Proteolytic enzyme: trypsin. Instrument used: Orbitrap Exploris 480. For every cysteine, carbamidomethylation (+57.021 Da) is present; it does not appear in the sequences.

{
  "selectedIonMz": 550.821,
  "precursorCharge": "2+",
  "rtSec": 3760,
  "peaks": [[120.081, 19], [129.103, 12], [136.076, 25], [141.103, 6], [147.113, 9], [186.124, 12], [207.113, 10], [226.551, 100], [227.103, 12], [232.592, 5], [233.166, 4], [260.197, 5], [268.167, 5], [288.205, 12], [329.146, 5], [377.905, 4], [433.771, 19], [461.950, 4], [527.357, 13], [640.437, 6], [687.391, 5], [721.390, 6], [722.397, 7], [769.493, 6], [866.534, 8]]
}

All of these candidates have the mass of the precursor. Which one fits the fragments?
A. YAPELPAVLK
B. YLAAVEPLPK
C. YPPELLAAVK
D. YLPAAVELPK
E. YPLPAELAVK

Answer: A

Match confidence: secure, 99%
Labelled peaks: 129.103 (y1-H2O); 136.076 (imm. Y); 147.113 (y1); 207.113 (a2); 260.197 (y2); 268.167 (int PAV); 433.771 (y8++); 527.357 (y5); 640.437 (y6); 866.534 (y8)